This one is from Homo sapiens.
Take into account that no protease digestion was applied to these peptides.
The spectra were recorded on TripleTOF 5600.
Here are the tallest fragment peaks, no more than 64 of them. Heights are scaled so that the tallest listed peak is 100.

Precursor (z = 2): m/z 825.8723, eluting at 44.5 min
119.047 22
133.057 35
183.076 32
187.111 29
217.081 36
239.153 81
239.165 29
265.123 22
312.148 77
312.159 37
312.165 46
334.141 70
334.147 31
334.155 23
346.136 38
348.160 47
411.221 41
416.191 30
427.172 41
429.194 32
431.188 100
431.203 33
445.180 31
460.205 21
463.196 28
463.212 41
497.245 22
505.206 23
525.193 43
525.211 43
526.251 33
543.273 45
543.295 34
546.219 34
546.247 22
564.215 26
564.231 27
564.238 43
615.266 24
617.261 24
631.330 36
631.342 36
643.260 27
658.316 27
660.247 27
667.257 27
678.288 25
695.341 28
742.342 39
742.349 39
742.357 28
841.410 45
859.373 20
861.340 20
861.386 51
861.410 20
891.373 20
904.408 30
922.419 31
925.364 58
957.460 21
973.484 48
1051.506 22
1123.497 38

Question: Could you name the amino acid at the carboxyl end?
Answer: Asparagine, i.e. N.

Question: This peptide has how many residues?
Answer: 15 residues in total.

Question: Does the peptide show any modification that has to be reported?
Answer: Reportable modification: yes; acetylation on the N-terminus.

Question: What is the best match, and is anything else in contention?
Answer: [Acetyl]-SAFDTNPFADPVDVN
Confidence: very high

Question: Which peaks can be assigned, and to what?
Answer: 133.057: y1, 183.076: b2-H2O, 312.159: int(DPV), 334.147: int(AFD), 348.160: b3, 429.194: y4-NH3, 431.203: int(PFAD), 445.180: b4-H2O, 463.196: b4, 526.251: y5-NH3, 543.273: y5, 546.219: b5-H2O, 564.231: b5, 658.316: y6, 660.247: b6-H2O, 678.288: b6, 859.373: y8-NH3, 904.408: b8-H2O, 922.419: b8, 973.484: y9

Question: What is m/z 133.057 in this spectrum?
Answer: You are looking at y1 at m/z 133.057, which corresponds to the last residue (N), charge 1+.

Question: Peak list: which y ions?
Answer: y1, y5, y6 and y9.

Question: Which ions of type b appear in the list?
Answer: b3, b4, b5, b6 and b8.